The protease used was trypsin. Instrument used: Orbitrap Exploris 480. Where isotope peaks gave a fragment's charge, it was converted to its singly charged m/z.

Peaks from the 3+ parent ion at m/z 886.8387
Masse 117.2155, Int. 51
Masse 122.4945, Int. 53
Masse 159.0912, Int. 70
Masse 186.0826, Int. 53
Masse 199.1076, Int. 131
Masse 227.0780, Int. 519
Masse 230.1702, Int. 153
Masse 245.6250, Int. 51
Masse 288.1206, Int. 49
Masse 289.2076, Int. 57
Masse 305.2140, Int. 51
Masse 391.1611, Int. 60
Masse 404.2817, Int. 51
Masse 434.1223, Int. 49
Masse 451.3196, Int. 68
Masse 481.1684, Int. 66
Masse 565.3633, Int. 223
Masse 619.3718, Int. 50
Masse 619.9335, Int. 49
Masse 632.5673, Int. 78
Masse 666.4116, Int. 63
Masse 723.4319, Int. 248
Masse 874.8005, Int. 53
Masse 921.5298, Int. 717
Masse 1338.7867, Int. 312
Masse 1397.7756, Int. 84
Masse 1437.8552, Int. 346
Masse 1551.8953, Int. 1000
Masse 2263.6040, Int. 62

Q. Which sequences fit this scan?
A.
- [+304.2071]-GK[+304.2071]VGEGTTVNWPTGTGGK[+304.2071]: firm

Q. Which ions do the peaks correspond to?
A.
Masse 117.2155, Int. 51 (?)
Masse 122.4945, Int. 53 (?)
Masse 159.0912, Int. 70 (immonium W)
Masse 186.0826, Int. 53 (?)
Masse 199.1076, Int. 131 (int(PT))
Masse 227.0780, Int. 519 (?)
Masse 230.1702, Int. 153 (?)
Masse 245.6250, Int. 51 (?)
Masse 288.1206, Int. 49 (int(EGT))
Masse 289.2076, Int. 57 (?)
Masse 305.2140, Int. 51 (intact tag)
Masse 391.1611, Int. 60 (?)
Masse 404.2817, Int. 51 (?)
Masse 434.1223, Int. 49 (?)
Masse 451.3196, Int. 68 (y(1))
Masse 481.1684, Int. 66 (?)
Masse 565.3633, Int. 223 (y(3))
Masse 619.3718, Int. 50 (b(7)(2+))
Masse 619.9335, Int. 49 (?)
Masse 632.5673, Int. 78 (?)
Masse 666.4116, Int. 63 (y(4))
Masse 723.4319, Int. 248 (y(5))
Masse 874.8005, Int. 53 (?)
Masse 921.5298, Int. 717 (y(7))
Masse 1338.7867, Int. 312 (b(8))
Masse 1397.7756, Int. 84 (?)
Masse 1437.8552, Int. 346 (b(9))
Masse 1551.8953, Int. 1000 (b(10))
Masse 2263.6040, Int. 62 (?)

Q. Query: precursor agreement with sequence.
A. The error is -0.6 ppm relative to the theoretical m/z of 886.8392.

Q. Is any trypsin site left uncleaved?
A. The missed-cleavage count is 1, with no cut after K2.

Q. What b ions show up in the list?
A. b7, b8, b9 and b10.

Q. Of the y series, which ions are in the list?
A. y1, y3, y4, y5 and y7.